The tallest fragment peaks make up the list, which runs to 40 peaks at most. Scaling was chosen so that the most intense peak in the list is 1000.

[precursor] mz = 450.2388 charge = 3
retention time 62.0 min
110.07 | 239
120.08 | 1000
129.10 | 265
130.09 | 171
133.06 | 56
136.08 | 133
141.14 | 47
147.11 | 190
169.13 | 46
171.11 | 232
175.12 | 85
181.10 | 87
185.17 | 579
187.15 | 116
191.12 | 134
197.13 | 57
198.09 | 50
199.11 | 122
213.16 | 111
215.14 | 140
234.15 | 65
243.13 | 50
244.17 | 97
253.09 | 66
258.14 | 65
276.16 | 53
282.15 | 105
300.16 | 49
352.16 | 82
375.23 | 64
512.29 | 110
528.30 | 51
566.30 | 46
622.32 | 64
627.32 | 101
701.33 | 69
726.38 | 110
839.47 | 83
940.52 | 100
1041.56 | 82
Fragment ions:
- y1+ +K, 147.11
- y2+ +S, 234.15
- y1-H2O+, 129.10
- y1-NH3+, 130.09
- a2+, 191.12
- immonium H, 110.07
- immonium F, 120.08
Proposed sequence: FAGSAFHLVANSK
How sure: 0.60
Other contenders: ITNEDWEIISK picked at isotope +1 [0.05]
More than one peptide fits the precursor and some of the fragments.
Measured neutral mass: 1347.695 Da
Looks chimeric with: VIPTTLVDHVEK (3+, m/z 450.93): b2+ 213.16, y2+ 276.16, y3+ 375.23, y4+ 512.29, y7+ 839.47, y8+ 940.52, y9+ 1041.56

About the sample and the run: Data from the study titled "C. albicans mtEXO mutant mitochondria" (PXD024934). Source species: Candida albicans. Sample conditions: material: isolated mitochondria; extract: FASP trypsin digest. The peptides come from proteins digested with trypsin. The peptide ions were fragmented by HCD; the mass spectrometer was LTQ Orbitrap Elite.